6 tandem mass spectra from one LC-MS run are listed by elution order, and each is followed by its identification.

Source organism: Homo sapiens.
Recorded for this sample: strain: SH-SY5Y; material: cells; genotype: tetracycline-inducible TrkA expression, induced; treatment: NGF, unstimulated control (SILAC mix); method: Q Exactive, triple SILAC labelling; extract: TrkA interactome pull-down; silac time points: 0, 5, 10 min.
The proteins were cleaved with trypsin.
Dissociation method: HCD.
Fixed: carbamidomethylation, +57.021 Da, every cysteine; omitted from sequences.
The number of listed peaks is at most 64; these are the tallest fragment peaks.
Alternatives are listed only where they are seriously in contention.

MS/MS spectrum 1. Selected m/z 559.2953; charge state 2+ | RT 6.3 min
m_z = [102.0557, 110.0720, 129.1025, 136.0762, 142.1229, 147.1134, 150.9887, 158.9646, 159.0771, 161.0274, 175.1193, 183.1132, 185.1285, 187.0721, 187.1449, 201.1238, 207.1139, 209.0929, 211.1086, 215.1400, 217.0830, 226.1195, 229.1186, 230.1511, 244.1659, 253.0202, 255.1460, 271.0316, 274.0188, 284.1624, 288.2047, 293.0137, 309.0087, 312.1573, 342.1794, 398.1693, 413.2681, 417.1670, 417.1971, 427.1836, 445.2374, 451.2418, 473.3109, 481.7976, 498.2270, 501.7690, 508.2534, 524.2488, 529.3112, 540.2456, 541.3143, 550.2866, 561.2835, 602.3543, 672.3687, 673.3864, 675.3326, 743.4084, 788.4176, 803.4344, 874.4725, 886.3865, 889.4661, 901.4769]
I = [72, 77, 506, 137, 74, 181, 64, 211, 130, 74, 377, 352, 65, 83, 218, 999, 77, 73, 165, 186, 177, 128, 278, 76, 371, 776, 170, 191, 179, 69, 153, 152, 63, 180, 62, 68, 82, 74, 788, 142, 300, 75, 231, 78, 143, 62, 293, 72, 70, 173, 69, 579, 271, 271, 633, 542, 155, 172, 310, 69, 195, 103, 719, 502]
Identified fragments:
m/z 147.11: y1
m/z 244.17: y2
m/z 473.31: y4
m/z 602.35: y5
m/z 673.39: y6
m/z 788.42: y7
m/z 889.47: y8
m/z 445.24: y8(2+)
m/z 229.12: b2
m/z 129.10: y1-H2O
m/z 211.11: b2-H2O
m/z 312.16: b3-H2O
m/z 427.18: b4-H2O
m/z 498.23: b5-H2O
m/z 102.06: a1
m/z 201.12: a2
m/z 550.29: precursor-H2O(2+)
Peptide: Q(deam)VTDAETKPK - almost certain
Modified residues: deamidation on Q1
Calculated monoisotopic mass: 1116.5663 Da
Bond coverage: 7 of 9
Organism: Homo sapiens
Measured neutral mass: 1116.576 Da

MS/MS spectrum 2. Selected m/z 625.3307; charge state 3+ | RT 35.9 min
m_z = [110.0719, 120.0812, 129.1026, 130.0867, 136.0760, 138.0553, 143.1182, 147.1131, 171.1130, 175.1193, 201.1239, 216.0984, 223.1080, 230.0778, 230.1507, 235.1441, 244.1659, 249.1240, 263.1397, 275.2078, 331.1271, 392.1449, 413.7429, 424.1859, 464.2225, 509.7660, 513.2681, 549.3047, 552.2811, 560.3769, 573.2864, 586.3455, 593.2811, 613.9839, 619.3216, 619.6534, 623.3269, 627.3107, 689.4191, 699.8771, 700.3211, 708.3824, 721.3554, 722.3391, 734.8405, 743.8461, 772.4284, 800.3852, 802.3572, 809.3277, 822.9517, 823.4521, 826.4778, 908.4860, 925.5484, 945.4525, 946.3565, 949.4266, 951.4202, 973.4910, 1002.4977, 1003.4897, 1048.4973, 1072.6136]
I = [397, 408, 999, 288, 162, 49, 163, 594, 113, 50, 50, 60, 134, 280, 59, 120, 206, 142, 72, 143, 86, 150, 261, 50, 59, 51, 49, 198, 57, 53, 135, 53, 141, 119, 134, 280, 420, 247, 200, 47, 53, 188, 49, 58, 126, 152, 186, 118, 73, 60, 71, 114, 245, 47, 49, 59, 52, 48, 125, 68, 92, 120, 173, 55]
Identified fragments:
m/z 147.11: y1
m/z 275.21: y2
m/z 560.38: y5
m/z 689.42: y6
m/z 826.48: y7
m/z 413.74: y7(2+)
m/z 925.55: y8
m/z 1072.61: y9
m/z 586.35: y10(2+)
m/z 708.38: y12(2+)
m/z 772.43: y13(2+)
m/z 822.95: y14(2+)
m/z 230.08: b2
m/z 331.13: b3
m/z 802.36: b7
m/z 949.43: b8
m/z 1048.50: b9
m/z 593.28: b10(2+)
m/z 743.85: b13(2+)
m/z 800.39: b14(2+)
m/z 129.10: y1-H2O
m/z 130.09: y1-NH3
m/z 734.84: b13-H2O(2+)
m/z 619.32: precursor-H2O(3+)
m/z 619.65: precursor-NH3(3+)
m/z 230.15: internal-TK
m/z 110.07: H immonium
m/z 120.08: F immonium
m/z 823.45: y14(2+) 13C
Peptide: NDTKEDVFVHQ(deam)TAIKK - almost certain
Modified residues: deamidation on Q11
Calculated monoisotopic mass: 1872.9581 Da
Bond coverage: 12 of 15
Measured neutral mass: 1872.970 Da

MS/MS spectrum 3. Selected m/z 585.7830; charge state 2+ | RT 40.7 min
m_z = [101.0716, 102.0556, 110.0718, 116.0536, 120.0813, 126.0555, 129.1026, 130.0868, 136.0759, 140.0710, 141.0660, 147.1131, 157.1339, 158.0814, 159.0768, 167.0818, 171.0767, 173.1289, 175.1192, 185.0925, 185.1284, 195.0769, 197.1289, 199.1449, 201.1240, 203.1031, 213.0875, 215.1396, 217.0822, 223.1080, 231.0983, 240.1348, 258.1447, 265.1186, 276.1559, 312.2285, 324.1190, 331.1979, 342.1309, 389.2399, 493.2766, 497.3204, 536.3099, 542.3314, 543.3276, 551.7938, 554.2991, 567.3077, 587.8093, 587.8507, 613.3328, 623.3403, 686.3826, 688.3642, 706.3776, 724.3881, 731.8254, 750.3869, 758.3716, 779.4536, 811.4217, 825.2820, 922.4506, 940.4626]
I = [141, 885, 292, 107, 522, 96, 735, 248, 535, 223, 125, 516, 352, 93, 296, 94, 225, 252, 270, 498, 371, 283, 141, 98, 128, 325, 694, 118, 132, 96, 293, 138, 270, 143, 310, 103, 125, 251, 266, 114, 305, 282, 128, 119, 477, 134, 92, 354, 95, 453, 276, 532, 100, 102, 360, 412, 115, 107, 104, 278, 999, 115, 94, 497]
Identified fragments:
m/z 147.11: y1
m/z 276.16: y2
m/z 389.24: y3
m/z 536.31: y4
m/z 623.34: y5
m/z 724.39: y6
m/z 811.42: y7
m/z 940.46: y8
m/z 231.10: b2
m/z 129.10: y1-H2O
m/z 130.09: y1-NH3
m/z 258.14: y2-H2O
m/z 706.38: y6-H2O
m/z 922.45: y8-H2O
m/z 213.09: b2-H2O
m/z 342.13: b3-H2O
m/z 102.06: a1
m/z 203.10: a2
m/z 217.08: internal-ES
m/z 120.08: F immonium
Peptide: Q(deam)TESTSFLEK - almost certain
Modified residues: deamidation on Q1
Calculated monoisotopic mass: 1169.5452 Da
Bond coverage: 8 of 9
Organism: Homo sapiens
Measured neutral mass: 1169.551 Da

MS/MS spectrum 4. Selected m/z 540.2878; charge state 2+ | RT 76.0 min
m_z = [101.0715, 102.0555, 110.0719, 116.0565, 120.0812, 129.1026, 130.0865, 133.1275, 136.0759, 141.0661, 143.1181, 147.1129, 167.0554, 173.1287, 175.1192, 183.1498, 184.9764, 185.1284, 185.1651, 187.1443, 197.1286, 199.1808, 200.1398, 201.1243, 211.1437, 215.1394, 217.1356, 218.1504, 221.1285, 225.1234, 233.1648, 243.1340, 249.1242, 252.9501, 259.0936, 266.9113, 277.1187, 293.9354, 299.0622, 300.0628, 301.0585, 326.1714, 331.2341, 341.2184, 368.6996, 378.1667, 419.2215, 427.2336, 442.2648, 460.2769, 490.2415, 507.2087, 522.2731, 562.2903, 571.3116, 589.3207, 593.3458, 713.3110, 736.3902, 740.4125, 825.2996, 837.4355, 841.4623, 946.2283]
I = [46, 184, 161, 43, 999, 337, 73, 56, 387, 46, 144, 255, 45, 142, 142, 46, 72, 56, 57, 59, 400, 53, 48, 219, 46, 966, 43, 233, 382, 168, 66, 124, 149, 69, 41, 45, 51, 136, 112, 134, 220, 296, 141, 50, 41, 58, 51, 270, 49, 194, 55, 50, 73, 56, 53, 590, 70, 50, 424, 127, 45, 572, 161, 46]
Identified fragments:
m/z 147.11: y1
m/z 218.15: y2
m/z 331.23: y3
m/z 460.28: y4
m/z 589.32: y5
m/z 736.39: y6
m/z 368.70: y6(2+)
m/z 837.44: y7
m/z 419.22: y7(2+)
m/z 243.13: b2
m/z 129.10: y1-H2O
m/z 130.09: y1-NH3
m/z 200.14: y2-H2O
m/z 201.12: y2-NH3
m/z 442.26: y4-H2O
m/z 571.31: y5-H2O
m/z 225.12: b2-H2O
m/z 326.17: b3-H2O
m/z 102.06: a1
m/z 215.14: a2
m/z 185.13: internal-IA
m/z 221.13: internal-TF-CO
m/z 249.12: internal-TF
m/z 259.09: internal-EE
m/z 277.12: internal-FE
m/z 378.17: internal-TFE
m/z 507.21: internal-TFEE
m/z 120.08: F immonium
Peptide: Q(deam)LTFEEIAK - almost certain
Modified residues: deamidation on Q1
Calculated monoisotopic mass: 1078.5546 Da
Bond coverage: 7 of 8
Organism: Homo sapiens
Measured neutral mass: 1078.561 Da

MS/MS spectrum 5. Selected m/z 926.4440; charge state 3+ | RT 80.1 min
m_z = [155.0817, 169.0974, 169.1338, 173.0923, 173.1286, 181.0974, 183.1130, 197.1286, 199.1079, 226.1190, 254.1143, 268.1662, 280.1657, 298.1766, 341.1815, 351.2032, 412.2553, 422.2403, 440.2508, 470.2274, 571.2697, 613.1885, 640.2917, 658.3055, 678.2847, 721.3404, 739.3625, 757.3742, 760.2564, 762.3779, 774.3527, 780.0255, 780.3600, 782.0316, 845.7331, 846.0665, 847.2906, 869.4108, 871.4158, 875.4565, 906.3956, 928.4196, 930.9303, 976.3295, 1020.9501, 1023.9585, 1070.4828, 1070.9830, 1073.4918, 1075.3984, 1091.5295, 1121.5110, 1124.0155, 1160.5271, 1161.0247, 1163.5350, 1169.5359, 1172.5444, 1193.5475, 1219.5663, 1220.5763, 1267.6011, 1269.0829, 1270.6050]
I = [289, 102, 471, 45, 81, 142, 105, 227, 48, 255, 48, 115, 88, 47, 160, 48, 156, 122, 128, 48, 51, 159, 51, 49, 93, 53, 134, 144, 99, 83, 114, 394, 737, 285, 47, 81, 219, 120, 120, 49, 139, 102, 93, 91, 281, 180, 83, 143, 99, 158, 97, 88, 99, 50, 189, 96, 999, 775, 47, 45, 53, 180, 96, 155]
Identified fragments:
m/z 762.38: y8
m/z 875.46: y9
m/z 1091.53: y11
m/z 1220.58: y12
m/z 1020.95: y20(2+)
m/z 1070.48: y21(2+)
m/z 1169.54: y23(2+)
m/z 1267.60: y25(2+)
m/z 173.09: b2
m/z 341.18: b4
m/z 440.25: b5
m/z 780.36: y15-H2O(2+)
m/z 1160.53: y23-H2O(2+)
m/z 1161.02: y23-NH3(2+)
m/z 155.08: b2-H2O
m/z 226.12: b3-H2O
m/z 422.24: b5-H2O
m/z 412.26: a5
m/z 268.17: internal-APV
m/z 280.17: internal-VPT-H2O
m/z 298.18: internal-VPT
m/z 1070.98: y21(2+) 13C
Peptide: ATAPVPTVGEGYGYGHESELSQ(deam)ASAAAR - highly likely
Modified residues: deamidation on Q22
Calculated monoisotopic mass: 2776.2940 Da
Bond coverage: 10 of 27
Organism: Homo sapiens
Measured neutral mass: 2776.310 Da

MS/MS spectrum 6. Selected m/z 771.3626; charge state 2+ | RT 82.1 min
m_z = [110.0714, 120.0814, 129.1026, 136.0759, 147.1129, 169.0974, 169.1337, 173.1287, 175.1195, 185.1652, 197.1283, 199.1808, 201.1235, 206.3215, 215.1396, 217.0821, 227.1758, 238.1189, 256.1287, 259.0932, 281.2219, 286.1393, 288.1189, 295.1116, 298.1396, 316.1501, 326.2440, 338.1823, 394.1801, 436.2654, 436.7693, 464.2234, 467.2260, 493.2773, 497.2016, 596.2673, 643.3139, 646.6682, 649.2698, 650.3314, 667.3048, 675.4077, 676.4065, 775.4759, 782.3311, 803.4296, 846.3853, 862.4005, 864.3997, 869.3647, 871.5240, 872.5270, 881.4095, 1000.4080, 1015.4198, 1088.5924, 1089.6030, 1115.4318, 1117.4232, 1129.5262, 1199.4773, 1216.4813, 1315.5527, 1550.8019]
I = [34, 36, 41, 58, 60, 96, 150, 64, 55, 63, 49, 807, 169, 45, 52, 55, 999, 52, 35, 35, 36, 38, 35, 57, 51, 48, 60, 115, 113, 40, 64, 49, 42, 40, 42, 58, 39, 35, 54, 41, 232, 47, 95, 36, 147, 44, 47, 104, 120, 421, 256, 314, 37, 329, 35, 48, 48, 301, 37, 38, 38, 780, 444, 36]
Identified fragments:
m/z 175.12: y1
m/z 338.18: y2
m/z 467.23: y3
m/z 596.27: y4
m/z 667.30: y5
m/z 782.33: y6
m/z 869.36: y7
m/z 1000.41: y8
m/z 1115.43: y9
m/z 1216.48: y10
m/z 1315.55: y11
m/z 227.18: b2
m/z 326.24: b3
m/z 649.27: y11-H2O(2+)
m/z 199.18: a2
m/z 173.13: internal-VT-CO
m/z 201.12: internal-VT
m/z 217.08: internal-TD
m/z 259.09: internal-EQ(deam)
m/z 298.14: internal-VTD-H2O
m/z 316.15: internal-VTD
m/z 136.08: Y immonium
Peptide: LLVTDMSDAEQ(deam)YR - almost certain
Modified residues: deamidation on Q11
Calculated monoisotopic mass: 1540.7079 Da
Bond coverage: 11 of 12
Organism: Homo sapiens
Measured neutral mass: 1540.711 Da